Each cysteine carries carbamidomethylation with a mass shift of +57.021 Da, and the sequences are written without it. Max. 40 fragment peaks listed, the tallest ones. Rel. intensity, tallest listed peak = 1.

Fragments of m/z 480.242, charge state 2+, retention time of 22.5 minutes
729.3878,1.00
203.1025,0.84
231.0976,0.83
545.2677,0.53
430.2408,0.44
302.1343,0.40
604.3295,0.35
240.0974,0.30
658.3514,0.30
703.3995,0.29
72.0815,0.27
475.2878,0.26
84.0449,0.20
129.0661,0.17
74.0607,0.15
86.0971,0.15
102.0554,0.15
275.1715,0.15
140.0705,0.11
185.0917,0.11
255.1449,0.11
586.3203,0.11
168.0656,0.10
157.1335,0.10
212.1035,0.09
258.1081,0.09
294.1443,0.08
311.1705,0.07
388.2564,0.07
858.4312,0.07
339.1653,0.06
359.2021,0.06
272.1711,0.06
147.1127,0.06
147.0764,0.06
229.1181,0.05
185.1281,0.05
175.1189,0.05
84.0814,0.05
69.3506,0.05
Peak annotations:
175.12 → y1 +R
272.17 → y2 +P
359.20 → y3 +S
430.24 → y4 +A
545.27 → y5 +D
658.35 → y6 +L
729.39 → y7 +A
858.43 → y8 +E
231.10 → b2 +TE
302.13 → b3 +A
255.14 → y2-17
74.06 → a1
203.10 → a2
157.13 → internal AL-28
185.09 → internal SP
185.13 → internal AL
229.12 → internal LD
84.04 → immonium E-18
86.10 → immonium L/I
102.06 → immonium E
Putative peptide: TEALDASPR
Confidence: very high
Elemental formula: C39H66N12O16 | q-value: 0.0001 | Neutral mass: 958.469 Da
Looks chimeric with: EQVESLGAK, charge 2, m/z 480.75; its peaks: y1 147.11, b2 258.11, y3 275.17, y4 388.26, y5 475.29, y6 604.33, y7 703.40

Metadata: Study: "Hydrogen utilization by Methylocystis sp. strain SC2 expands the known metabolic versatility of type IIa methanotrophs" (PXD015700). The sample comes from Methylocystis hydrogenophila. Recorded for this sample: strain: SC2; material: cells. The protein sample was treated with trypsin for digestion. The experiment used Q Exactive as its mass spectrometer.